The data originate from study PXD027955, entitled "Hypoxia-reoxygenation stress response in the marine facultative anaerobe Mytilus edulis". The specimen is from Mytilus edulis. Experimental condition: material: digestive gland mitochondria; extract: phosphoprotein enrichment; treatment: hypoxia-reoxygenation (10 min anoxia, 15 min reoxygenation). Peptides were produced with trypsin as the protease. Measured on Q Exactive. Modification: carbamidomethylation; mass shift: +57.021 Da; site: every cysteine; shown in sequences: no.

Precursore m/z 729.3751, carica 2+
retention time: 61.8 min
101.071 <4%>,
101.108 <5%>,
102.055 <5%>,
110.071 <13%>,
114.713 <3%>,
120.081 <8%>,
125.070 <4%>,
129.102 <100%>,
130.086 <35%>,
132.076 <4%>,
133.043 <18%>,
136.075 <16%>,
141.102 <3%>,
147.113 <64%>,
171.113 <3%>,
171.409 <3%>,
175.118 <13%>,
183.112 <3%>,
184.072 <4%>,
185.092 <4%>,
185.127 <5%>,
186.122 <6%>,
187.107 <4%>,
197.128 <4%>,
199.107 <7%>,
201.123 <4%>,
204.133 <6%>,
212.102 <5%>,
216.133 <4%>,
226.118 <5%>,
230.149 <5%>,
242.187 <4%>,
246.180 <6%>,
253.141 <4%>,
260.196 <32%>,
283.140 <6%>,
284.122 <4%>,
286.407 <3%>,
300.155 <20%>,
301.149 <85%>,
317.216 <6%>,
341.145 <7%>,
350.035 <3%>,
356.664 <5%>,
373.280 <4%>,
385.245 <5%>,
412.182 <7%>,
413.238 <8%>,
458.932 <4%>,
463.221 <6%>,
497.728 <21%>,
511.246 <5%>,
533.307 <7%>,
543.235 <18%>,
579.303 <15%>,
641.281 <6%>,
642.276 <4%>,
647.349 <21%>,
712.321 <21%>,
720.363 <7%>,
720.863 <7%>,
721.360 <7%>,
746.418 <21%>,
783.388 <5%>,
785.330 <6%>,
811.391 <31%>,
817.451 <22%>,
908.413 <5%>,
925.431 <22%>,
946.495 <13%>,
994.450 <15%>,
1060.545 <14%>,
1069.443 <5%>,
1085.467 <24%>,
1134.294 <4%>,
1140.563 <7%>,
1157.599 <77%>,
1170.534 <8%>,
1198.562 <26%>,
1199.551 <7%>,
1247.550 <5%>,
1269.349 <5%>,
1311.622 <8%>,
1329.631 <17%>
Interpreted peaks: a1 at 101.108, E immonium at 102.055, y1-H2O at 129.102, y1-NH3 at 130.086, C(cam) immonium at 133.043, y1 at 147.113, int(AV) at 171.113, b2 at 186.122, int(PN) at 212.102, y2-H2O at 242.187, y2 at 260.196, b3-H2O at 283.140, b3-NH3 at 284.122, int(EAV) at 300.155, b3 at 301.149, int(PNE) at 341.145, b7²⁺ at 356.664, y3 at 373.280, int(PNEA) at 412.182, b9²⁺ at 463.221, int(PNEAV) at 511.246, y4 at 533.307, b10²⁺ at 543.235, y10²⁺ at 579.303, b6 at 641.281, y5 at 647.349, b7 at 712.321, precursor-H2O²⁺ at 720.363, precursor-NH3²⁺ at 720.863, precursor-NH3²⁺ M+1 at 721.360, y6 at 746.418, b8 at 811.391, y7 at 817.451, b9-NH3 at 908.413, b9 at 925.431, y8 at 946.495, y9 at 1060.545, b10 at 1085.467, y10-NH3 at 1140.563, y10 at 1157.599, b11 at 1198.562, b12 at 1311.622, y12 at 1329.631
Likeliest peptide: KGDPNEAVNCLLK, 0.99
Mods: only the fixed ones | Elemental formula: C61H104N18O21S | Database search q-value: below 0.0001